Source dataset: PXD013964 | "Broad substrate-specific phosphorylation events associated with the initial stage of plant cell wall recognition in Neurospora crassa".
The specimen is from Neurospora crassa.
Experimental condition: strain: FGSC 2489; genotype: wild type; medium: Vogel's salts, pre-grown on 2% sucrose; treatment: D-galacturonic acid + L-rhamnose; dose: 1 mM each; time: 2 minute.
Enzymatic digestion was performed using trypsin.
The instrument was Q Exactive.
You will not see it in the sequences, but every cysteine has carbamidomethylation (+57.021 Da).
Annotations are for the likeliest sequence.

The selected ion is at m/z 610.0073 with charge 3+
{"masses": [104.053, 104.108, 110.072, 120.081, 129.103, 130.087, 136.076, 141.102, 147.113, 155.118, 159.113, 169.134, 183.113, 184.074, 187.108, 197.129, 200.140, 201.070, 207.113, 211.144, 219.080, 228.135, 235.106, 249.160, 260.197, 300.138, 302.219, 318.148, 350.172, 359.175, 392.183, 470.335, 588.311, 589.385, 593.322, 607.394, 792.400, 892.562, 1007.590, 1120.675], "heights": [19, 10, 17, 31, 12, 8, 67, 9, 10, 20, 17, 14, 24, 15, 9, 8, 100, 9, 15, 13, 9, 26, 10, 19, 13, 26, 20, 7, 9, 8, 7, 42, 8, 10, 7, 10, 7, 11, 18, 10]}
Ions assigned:
y1 +K	147.113
y2 +L	260.197
y4 +PL	470.335
y5 +H	607.394
y8 +ATL	892.562
y9 +D	1007.590
y10 +L	1120.675
b2 +NL	228.135
b3 +M	359.175
y1-H2O	129.103
y1-NH3	130.087
a2	200.140
internal SV-CO	159.113
internal SV	187.108
internal MS-H2O	201.070
internal PL	211.144
internal MS	219.080
internal MSV-H2O	300.138
internal MSV	318.148
internal SVY	350.172
internal YLD	392.183
immonium M	104.053
immonium H	110.072
immonium Y	136.076
ID: NLMSVYLDATLHPLLK, high
Modified residues: none
Precursor mass error: +2.0 ppm
Explained intensity: 68%
Backbone bonds with an ion: 9 of 15
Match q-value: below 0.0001
Source protein: Presequence protease, mitochondrial (cym-1, Q7S7C0)
Residues: 139-154
Measured neutral mass: 1827.000 Da
Order not fixed by the main ion series: N1-L2, S4-Y6, A9-L11, P13-L14